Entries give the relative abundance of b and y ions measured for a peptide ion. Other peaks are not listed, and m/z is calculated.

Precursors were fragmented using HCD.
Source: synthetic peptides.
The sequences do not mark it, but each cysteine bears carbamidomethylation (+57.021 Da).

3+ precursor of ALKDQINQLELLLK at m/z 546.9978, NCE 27
147.113	28	y1
185.128	40	b2
187.144	1	y3++
243.686	1	y4++
260.197	33	y2
278.658	9	b5++
308.207	1	y5++
313.223	3	b3
335.200	6	b6++
364.749	8	y6++
373.281	21	y3
392.222	25	b7++
428.250	6	b4
428.779	6	y7++
456.251	41	b8++
485.800	15	y8++
486.365	40	y4
512.793	6	b9++
542.342	1	y9++
556.309	72	b5
577.314	4	b10++
606.372	1	y10++
615.408	100	y5
633.856	3	b11++
663.885	1	y11++
669.393	37	b6
690.398	1	b12++
727.932	71	y12++
728.492	72	y6
746.940	1	b13++
783.436	13	b7
784.475	12	y13++
856.550	29	y7
911.495	10	b8
970.593	26	y8
1024.579	1	b9
1083.677	1	y9
1153.621	1	b10
1211.736	1	y10
1266.705	1	b11
1326.763	1	y11
1379.789	1	b12

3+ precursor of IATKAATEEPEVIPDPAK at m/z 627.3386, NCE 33
147.113	12	y1
185.128	11	b2
218.150	7	y2
264.145	4	y5++
286.176	1	b3
315.203	100	y3
414.271	2	b4
430.230	9	y4
458.243	1	b9++
483.269	29	y9++
485.308	5	b5
506.769	1	b10++
527.282	93	y5
556.345	6	b6
571.290	1	b11++
640.366	35	y6
657.393	5	b7
739.435	35	y7
786.436	12	b8
868.477	16	y8
915.478	24	b9
965.530	29	y9
1141.573	8	b11
1240.642	1	b12

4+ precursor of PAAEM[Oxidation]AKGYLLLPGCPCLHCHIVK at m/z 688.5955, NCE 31
147.113	12	y1
169.097	14	b2
240.134	8	b3
246.181	11	y2
359.265	3	y3
369.177	4	b4
468.218	5	b9++
493.234	19	y12+++
496.324	2	y4
516.212	3	b5
524.760	12	b10++
581.302	18	b11++
582.294	17	y9++
587.249	5	b6
637.844	8	b12++
656.355	11	y5
662.310	8	y10++
690.820	8	y11++
699.342	5	b19+++
715.344	5	b7
739.347	100	y12++
772.366	4	b8
793.414	8	y6
795.889	13	y13++
852.431	6	y14++
885.441	6	y23+++
935.429	4	b9
1048.510	6	b19++
1048.513	6	b10
1161.597	6	b11
1163.581	16	y9
1274.681	4	b12
1477.686	3	y12

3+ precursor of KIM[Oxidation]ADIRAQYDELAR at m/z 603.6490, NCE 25
175.119	3	y1
242.186	3	b2
359.240	2	y3
389.222	1	b3
422.739	1	b7++
458.258	1	b8++
460.259	1	b4
488.283	4	y4
522.287	1	b9++
561.289	4	y9++
575.286	32	b5
617.831	100	y10++
661.332	4	b11++
675.344	2	y11++
710.863	5	y12++
725.853	2	b12++
766.373	1	y6
782.395	1	b13++
784.380	17	y13++
817.914	2	b14++
840.922	13	y14++
965.469	1	y8

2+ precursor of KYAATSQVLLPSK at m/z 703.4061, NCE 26
147.113	7	y1
234.145	5	y2
292.166	12	b2
331.198	100	y3
363.203	6	b3
375.693	1	b7++
425.227	2	b8++
434.240	6	b4
444.282	17	y4
481.769	2	b9++
522.308	1	y10++
535.287	4	b5
538.311	1	b10++
557.366	5	y5
586.837	1	b11++
622.320	1	b6
630.353	1	b12++
639.359	2	y12++
656.434	3	y6
750.378	3	b7
849.446	6	b8
871.525	5	y8
962.531	11	b9
972.572	7	y9
1043.609	7	y10
1075.615	31	b10
1114.647	18	y11
1172.667	1	b11
1259.699	1	b12
1277.710	13	y12

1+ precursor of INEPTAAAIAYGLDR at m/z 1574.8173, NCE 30
175.119	58	y1
460.251	8	y4
623.315	5	y5
694.352	7	y6
697.352	8	b7
768.389	22	b8
881.473	13	b9
952.510	11	b10
1020.547	7	y10
1115.573	10	b11
1218.648	100	y12
1347.690	6	y13
1400.706	12	b14

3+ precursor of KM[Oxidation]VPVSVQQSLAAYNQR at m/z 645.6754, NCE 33
175.119	24	y1
276.138	5	b2
303.178	8	y2
329.683	3	b6++
375.206	25	b3
379.217	3	b7++
417.220	15	y3
418.225	2	y7++
443.247	4	b8++
472.259	4	b4
507.276	2	b9++
550.792	6	b10++
571.327	16	b5
580.284	37	y4
651.321	60	y5
658.359	31	b6
722.358	100	y6
732.384	2	y13++
757.428	25	b7
830.444	2	y15++
835.442	29	y7
885.486	13	b8
903.962	2	y16++
922.474	37	y8
1013.545	2	b9
1050.533	16	y9
1178.591	5	y10

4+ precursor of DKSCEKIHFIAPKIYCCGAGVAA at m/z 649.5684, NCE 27
161.092	47	y2
244.129	4	b2
499.740	4	b8++
573.274	9	b9++
616.648	2	y17+++
629.816	12	b10++
665.335	26	b11++
717.678	3	b17+++
736.685	10	b18+++
760.364	26	b19+++
779.371	100	b20+++
799.397	3	y15++
812.394	24	b21+++
834.451	2	b14++
836.073	4	b22+++
1168.553	23	b20++
1169.544	15	y11

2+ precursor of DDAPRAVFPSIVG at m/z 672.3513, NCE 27
175.108	68	y2
231.061	5	b2
288.192	5	y3
302.098	5	b3
363.182	2	b7++
436.717	10	b8++
472.277	25	y5
473.279	4	y9++
485.243	13	b9++
528.759	19	b10++
555.252	1	b5
585.301	17	b11++
619.345	8	y6
626.289	1	b6
634.835	13	b12++
725.358	28	b7
872.426	75	b8
1042.604	3	y10
1056.511	57	b10
1169.595	100	b11

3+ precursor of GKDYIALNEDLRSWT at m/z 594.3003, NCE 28
120.066	60	y1
186.124	18	b2
289.153	1	b5++
301.151	16	b3
306.145	6	y2
324.671	4	b6++
381.213	5	b7++
389.198	1	y6++
393.177	4	y3
438.235	3	b8++
453.719	2	y7++
464.214	21	b4
502.756	8	b9++
510.741	10	y8++
549.278	46	y4
560.269	3	b10++
567.283	7	y9++
577.298	41	b5
602.801	3	y10++
648.335	100	b6
659.344	3	y11++
662.362	59	y5
694.862	14	b12++
738.378	20	b13++
761.419	41	b7
777.389	75	y6
831.418	10	b14++
875.462	9	b8
906.432	44	y7
1020.474	43	y8
1119.532	6	b10
1133.559	4	y9
1204.596	2	y10

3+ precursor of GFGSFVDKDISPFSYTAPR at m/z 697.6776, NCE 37
175.119	23	y1
205.097	26	b2
262.119	14	b3
272.172	18	y2
343.209	23	y3
349.151	8	b4
444.257	54	y4
469.740	8	y8++
577.280	7	b11++
607.320	36	y5
694.352	100	y6
841.420	52	y7
938.473	78	y8
953.436	20	b9
1025.505	35	y9
1138.589	11	y10
1153.552	10	b11
1253.616	13	y11
1496.738	8	y13

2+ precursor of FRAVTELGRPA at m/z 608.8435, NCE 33
187.108	38	y2
304.177	13	b2
343.209	2	y3
375.214	3	b3
400.230	6	y4
457.259	4	y9++
474.282	4	b4
513.314	19	y5
515.793	100	b9++
535.309	4	y10++
564.320	5	b10++
575.330	3	b5
642.357	6	y6
704.373	20	b6
743.405	16	y7
817.457	5	b7
842.473	11	y8
874.478	5	b8
913.510	31	y9